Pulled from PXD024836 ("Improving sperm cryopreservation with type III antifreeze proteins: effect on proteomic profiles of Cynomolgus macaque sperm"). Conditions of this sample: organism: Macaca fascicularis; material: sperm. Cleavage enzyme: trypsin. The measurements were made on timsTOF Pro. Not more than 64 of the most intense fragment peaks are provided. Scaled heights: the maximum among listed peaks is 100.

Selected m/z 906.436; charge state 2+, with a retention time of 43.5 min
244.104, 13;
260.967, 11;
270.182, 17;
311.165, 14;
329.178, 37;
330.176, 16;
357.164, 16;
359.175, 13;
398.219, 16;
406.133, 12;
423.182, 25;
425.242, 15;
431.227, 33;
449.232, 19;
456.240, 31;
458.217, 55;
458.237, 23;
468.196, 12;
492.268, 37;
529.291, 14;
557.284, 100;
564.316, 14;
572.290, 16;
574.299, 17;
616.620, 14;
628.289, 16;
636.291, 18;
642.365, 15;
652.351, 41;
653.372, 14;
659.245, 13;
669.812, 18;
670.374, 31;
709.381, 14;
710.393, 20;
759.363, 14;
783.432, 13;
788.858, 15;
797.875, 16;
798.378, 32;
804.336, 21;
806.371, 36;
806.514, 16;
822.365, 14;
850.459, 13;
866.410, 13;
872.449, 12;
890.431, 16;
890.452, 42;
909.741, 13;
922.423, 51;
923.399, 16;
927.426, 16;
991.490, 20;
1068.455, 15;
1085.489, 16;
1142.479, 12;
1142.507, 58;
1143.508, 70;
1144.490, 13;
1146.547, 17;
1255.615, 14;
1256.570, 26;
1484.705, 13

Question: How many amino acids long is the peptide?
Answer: Number of residues: 16.

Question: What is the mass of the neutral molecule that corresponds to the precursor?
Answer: Evaluating 2 × (m/z − 1.00728) gives 1810.857 Da.

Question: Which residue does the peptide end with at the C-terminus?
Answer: K, that is, lysine.

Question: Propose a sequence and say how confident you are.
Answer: TVQEVLGYTQDTSGWK
Est. probability: 99%
Also possible: nothing close

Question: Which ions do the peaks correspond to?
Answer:
| m/z | ion |
|---|---|
| 311.165 | b3-H2O |
| 329.178 | b3 |
| 456.240 | int(VQEV) |
| 458.217 | b4 |
| 529.291 | a5 |
| 557.284 | b5 |
| 628.289 | y11^2 |
| 652.351 | b6-H2O |
| 670.374 | b6 |
| 709.381 | b7-H2O |
| 797.875 | y14-NH3^2 |
| 804.336 | y7-NH3 |
| 806.371 | y14^2 |
| 872.449 | b8-H2O |
| 890.452 | b8 |
| 922.423 | y8 |
| 991.490 | b9 |
| 1068.455 | y9-NH3 |
| 1085.489 | y9 |
| 1142.507 | y10 |
| 1143.508 | y10 isotope |
| 1255.615 | y11 |

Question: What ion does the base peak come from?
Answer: m/z 557.284 is b5: the first 5 residues (TVQEV), charge 1+.

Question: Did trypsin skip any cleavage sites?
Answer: None.